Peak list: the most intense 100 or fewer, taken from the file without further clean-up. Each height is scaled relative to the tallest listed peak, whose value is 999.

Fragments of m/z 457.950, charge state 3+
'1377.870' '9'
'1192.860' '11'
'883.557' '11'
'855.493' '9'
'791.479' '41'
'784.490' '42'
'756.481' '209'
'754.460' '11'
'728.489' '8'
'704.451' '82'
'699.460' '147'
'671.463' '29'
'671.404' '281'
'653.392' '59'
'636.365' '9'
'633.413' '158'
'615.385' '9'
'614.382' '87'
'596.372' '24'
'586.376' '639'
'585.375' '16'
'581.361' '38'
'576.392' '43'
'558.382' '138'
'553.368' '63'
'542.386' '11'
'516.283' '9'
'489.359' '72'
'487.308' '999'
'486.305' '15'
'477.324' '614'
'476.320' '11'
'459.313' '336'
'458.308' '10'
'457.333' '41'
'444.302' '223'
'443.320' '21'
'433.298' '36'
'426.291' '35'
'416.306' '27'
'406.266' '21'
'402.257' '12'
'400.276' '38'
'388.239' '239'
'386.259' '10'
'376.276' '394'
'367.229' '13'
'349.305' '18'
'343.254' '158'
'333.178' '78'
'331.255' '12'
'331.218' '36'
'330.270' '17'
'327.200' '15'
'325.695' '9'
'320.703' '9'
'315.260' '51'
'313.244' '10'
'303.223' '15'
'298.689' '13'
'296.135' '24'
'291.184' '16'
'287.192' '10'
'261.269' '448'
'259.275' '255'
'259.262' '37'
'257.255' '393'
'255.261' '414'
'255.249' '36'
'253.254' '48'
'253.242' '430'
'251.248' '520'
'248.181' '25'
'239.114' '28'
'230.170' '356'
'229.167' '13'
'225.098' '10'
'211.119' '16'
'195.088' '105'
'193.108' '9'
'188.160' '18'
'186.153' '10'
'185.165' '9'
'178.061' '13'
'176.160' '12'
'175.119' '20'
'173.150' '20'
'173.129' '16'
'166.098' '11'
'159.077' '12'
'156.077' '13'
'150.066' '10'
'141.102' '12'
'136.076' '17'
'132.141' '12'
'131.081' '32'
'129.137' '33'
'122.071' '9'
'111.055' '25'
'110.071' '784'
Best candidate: (tmt)-LTHSAGSLK(tmt) - very high
Mods: a TMT 6/10/11-plex tag on the N-terminus and a TMT 6/10/11-plex tag on K9
Molecular formula: C55[13C]8H108N14[15N]2O17
Calculated mass: 1370.8287 Da
Bonds covered: 8 of 8
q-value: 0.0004
Protein match: Very long-chain specific acyl-CoA dehydrogenase, mitochondrial (MGAL_10B037094, A0A8B6BWA9)
Protein's organism: Mytilus galloprovincialis
Measured neutral mass: 1370.828 Da
Identified fragments:
376.276,y1
489.359,y2
576.392,y3
633.413,y4
704.451,y5
791.479,y6
343.254,b1
444.302,b2
581.361,b3
291.184,b3^2
558.382,y3-H2O
426.291,b2-H2O
325.695,b4-H2O^2
315.260,a1
416.306,a2
553.368,a3
296.135,internal HSA
110.071,imm H
230.170,whole tag
129.137,reporter
Probably co-isolated: (tmt)-TGVVIGHTK(tmt) (3+), giving b2 388.239, y2 477.324, b3 487.308, b4 586.376, y3 614.382, y4 671.404, b5 699.460, b6 756.481, y5 784.490, y6 883.557

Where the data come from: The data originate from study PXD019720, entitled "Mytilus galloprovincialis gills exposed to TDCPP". The specimen is from Mytilus galloprovincialis. The digest was prepared with trypsin. Instrument: LTQ Orbitrap Elite.